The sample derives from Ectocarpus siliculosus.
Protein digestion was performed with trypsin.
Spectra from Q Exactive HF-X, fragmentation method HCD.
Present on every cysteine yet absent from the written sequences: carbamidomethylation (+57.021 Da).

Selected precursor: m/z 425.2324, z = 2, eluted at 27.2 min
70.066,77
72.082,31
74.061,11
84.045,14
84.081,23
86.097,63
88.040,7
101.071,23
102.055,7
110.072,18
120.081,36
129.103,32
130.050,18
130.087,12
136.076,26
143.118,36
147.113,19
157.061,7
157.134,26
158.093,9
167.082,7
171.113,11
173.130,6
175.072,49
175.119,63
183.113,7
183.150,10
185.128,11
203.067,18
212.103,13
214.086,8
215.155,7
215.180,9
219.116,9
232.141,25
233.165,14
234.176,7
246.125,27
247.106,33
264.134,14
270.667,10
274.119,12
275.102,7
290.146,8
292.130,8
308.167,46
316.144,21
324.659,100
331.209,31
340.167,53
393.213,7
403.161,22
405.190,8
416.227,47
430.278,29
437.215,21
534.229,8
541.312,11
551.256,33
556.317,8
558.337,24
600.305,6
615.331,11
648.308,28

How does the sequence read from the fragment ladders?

The precursor, m/z 425.2324 with charge state 2+, has neutral mass 848.450 Da.

Start at 19.018 (water plus a proton) and follow the y series from the C-terminus:
y1 175.119: +156.101 = R
y2 232.141: +57.022 = G
y3 331.209: +99.068 = V
y4 430.278: +99.069 = V
y5 558.337: +128.059 = Q
MH+ exceeds the last y ion by 291.12, corresponding to a gap, perhaps Q + Y

These singly charged ions give only part of the sequence: <291.12>QVVGR.

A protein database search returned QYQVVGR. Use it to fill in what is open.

291.12: QY, 291.122 by calculation
The whole peptide comes to 848.450 Da, against 848.450 measured.

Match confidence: 98%
Marked peaks:
72.082  imm V
84.045  imm Q-NH3
101.071  a1
136.076  imm Y
158.093  y1-NH3
175.119  y1
232.141  y2
264.134  a2
274.119  b2-H2O
275.102  b2-NH3
292.130  b2
331.209  y3
403.161  b3-NH3
416.227  precursor-H2O(2+)
430.278  y4
541.312  y5-NH3
558.337  y5